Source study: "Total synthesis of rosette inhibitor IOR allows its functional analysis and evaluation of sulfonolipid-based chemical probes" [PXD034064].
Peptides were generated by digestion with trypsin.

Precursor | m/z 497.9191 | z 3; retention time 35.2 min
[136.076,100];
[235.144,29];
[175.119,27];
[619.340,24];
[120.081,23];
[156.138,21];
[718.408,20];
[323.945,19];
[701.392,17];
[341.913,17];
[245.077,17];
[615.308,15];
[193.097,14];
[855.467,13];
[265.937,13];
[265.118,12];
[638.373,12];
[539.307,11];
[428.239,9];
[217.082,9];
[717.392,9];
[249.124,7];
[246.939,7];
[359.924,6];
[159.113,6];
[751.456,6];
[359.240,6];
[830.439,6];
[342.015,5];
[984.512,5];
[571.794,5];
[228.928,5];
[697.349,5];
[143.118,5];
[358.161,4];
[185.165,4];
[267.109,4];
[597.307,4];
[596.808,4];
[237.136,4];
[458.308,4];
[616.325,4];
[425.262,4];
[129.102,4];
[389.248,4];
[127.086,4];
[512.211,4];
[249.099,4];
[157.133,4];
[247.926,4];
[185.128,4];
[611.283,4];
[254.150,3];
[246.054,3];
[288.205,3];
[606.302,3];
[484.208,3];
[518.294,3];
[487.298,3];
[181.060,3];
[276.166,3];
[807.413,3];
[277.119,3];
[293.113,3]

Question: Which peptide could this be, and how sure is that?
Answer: VYSGTEHVTELTR, probability 99%

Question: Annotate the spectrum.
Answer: 136.076 [imm Y] | 175.119 [y1] | 235.144 [a2] | 237.136 [int(HV)] | 249.099 [int(EH-H2O)] | 267.109 [int(EH)] | 276.166 [y2] | 389.248 [y3] | 428.239 [y7++] | 518.294 [y4] | 571.794 [y10++] | 606.302 [y11-H2O++] | 615.308 [y11++] | 619.340 [y5] | 718.408 [y6] | 855.467 [y7] | 984.512 [y8]
Further peaks fit a co-eluting peptide: YENEVALR, charge 2, m/z 497.25; its peaks: 288.205 [y2] | 293.113 [b2] | 359.240 [y3] | 458.308 [y4] | 701.392 [y6] | 830.439 [y7]